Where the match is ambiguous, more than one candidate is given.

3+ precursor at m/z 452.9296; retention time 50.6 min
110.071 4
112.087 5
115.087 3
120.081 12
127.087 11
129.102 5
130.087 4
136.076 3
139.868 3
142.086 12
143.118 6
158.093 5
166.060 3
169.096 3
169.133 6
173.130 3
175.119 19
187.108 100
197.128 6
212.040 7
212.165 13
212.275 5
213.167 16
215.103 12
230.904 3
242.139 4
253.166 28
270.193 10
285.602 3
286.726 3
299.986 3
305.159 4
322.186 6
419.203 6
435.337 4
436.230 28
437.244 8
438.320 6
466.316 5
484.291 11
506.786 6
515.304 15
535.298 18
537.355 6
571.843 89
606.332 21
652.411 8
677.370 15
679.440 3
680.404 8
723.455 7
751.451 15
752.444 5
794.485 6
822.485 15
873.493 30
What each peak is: {"112.087": "imm. R-NH3", "120.081": "imm. F", "158.093": "y_1-NH3", "169.133": "int. PV-CO", "175.119": "y_1", "187.108": "a_2", "197.128": "int. PV", "215.103": "b_2", "270.193": "int. LR", "305.159": "y_2-NH3", "322.186": "y_2", "419.203": "y_3-NH3", "436.230": "y_3", "437.244": "y_8 2+", "466.316": "int. VLRP", "484.291": "b_4", "506.786": "y_9-NH3 2+", "515.304": "y_9 2+", "535.298": "y_4", "571.843": "y_10 2+", "606.332": "y_5", "652.411": "a_6", "677.370": "y_6", "680.404": "b_6", "723.455": "a_7", "751.451": "b_7", "794.485": "a_8", "822.485": "b_8", "873.493": "y_8"}
Candidates:
1. DVLRPVAAVNFR | 99%
PTMs: none | Elemental formula: C61H101N19O16 | Error: -0.3 ppm | Measured neutral mass: 1355.767 Da | Residues whose order the peaks leave open: D1-V2, P5-V6

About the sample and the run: The proteins underwent trypsin digestion.